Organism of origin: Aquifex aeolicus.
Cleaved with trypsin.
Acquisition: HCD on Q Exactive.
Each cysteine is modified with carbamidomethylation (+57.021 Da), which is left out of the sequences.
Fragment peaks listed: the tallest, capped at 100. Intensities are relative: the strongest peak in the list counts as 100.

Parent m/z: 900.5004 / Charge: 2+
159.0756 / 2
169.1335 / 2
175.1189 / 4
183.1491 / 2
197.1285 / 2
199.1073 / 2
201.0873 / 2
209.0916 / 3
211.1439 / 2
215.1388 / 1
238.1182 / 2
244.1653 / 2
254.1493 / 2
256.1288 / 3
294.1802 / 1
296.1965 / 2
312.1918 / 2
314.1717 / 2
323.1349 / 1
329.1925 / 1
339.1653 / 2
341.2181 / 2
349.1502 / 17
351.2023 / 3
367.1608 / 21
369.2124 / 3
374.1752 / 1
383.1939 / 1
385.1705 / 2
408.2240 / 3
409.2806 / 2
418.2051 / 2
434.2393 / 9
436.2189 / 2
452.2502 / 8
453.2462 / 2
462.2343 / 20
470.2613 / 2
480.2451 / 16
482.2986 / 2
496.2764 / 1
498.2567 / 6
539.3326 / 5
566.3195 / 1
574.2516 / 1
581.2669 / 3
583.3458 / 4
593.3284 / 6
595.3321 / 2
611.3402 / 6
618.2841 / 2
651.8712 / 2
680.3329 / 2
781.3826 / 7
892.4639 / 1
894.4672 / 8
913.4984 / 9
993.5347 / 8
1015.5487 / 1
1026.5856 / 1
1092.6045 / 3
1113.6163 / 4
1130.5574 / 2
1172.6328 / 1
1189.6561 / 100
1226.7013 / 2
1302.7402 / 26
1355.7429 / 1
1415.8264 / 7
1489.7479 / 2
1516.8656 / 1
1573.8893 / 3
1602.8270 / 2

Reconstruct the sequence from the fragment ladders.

The precursor is at m/z 900.5004, its charge is 2+, and its neutral mass is 1798.986 Da.

y series | from C-terminus | start H2O + H+ (19.018):
y1 175.1189: +156.1011 = R
y3 418.2051: +243.0862 = a gap that may be D + Q, or E + N, or G + W (this step gives no order)
y4 581.2669: +163.0618 = Y
y5 680.3329: +99.0660 = V
y6 781.3826: +101.0497 = T
y7 894.4672: +113.0846 = L/I
y8 993.5347: +99.0675 = V
y9 1092.6045: +99.0698 = V
y10 1189.6561: +97.0516 = P
y11 1302.7402: +113.0841 = L/I
y12 1415.8264: +113.0862 = L/I
y13 1516.8656: +101.0392 = T
y14 1573.8893: +57.0237 = G
Step from the final y ion to the whole peptide (MH+): 226.10 = a gap that may be E + P (this step gives no order)

Start at 1.007 (a proton) and follow the b series from the N-terminus:
b? 385.1705: +384.1632 = a stretch of undetermined residues
b? 498.2567: +113.0862 = L/I
b? 611.3402: +113.0835 = L/I

So far the sequence reads [226.10]GTLLPVVLTVY[243.0862]R, with masses in place of the unread parts. Leu and Ile weigh the same, so both are written L.

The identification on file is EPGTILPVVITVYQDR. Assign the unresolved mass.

226.10 Da is EP, whose residues add up to 226.095.
243.0862 Da is QD, whose residues add up to 243.086.
Total: 1798.983 Da calculated, 1798.986 Da from the precursor.

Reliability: 0.99
Peak assignments:
int. GT	159.08
int. PV-CO	169.13
y1+	175.12
int. LP-CO	183.15
int. PV	197.13
a2+	199.11
b2-H2O+	209.09
int. LP	211.14
int. TI	215.14
a3+	256.13
int. PVV	296.20
b4-H2O+	367.16
int. PGTI	369.21
b4+	385.17
int. LPVV	409.28
y3+	418.21
a5+	470.26
b5-H2O+	480.25
int. PGTIL	482.30
b5+	498.26
y4+	581.27
a6+	583.35
b6-H2O+	593.33
y10++	595.33
b6+	611.34
y11++	651.87
y5+	680.33
y6+	781.38
y7+	894.47
y8+	993.53
y9+	1092.60
y10-NH3+	1172.63
y10+	1189.66
y11+	1302.74
y12+	1415.83
y13+	1516.87
y14+	1573.89